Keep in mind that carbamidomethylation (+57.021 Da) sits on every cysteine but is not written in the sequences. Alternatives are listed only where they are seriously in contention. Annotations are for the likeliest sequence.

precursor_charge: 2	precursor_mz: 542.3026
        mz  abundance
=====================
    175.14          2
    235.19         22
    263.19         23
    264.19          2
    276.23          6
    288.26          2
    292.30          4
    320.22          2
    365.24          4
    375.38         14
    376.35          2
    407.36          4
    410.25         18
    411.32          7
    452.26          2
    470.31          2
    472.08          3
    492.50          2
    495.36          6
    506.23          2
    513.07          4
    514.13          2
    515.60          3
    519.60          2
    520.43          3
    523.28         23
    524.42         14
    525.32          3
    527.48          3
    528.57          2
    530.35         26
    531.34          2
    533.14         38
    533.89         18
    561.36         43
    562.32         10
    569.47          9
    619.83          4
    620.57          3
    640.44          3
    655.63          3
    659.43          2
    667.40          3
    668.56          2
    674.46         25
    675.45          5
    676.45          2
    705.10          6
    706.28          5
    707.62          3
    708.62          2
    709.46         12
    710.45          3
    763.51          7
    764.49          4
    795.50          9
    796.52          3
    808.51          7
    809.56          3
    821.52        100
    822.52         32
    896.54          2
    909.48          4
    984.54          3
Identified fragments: 175.14 = y(1), 276.23 = y(2), 375.38 = y(3), 561.36 = y(4), 674.46 = y(5), 821.52 = y(6), 984.54 = y(7), 263.19 = b(2), 410.25 = b(3), 523.28 = b(4), 709.46 = b(5), 808.51 = b(6), 909.48 = b(7), 235.19 = a(2), 495.36 = a(4), 533.14 = prec-H2O(2+), 376.35 = y(3) iso1, 562.32 = y(4) iso1, 675.45 = y(5) iso1, 710.45 = b(5) iso1, 809.56 = b(6) iso1, 822.52 = y(6) iso1
Top hit: VYFLWVTR - 0.99
Elemental formula: C55H78N12O11
Precursor mass error: -0.6 ppm
Intensity explained: 68%
Backbone bonds with an ion: 7 of 7
Measured neutral mass: 1082.591 Da

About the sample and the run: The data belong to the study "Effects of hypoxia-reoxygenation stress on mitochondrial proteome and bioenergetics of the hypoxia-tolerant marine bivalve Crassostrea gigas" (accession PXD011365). The origin of the sample is Magallana gigas. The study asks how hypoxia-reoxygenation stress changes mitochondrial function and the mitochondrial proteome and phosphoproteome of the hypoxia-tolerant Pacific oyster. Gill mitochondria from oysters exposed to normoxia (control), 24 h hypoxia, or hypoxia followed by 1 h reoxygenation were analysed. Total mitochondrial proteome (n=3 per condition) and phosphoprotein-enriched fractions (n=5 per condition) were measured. Experimental condition: material: gill mitochondria; extract: phosphoprotein-enriched mitochondrial proteins. The sample was digested using trypsin. Low-resolution MS/MS; allow 0.5 m/z on fragment masses.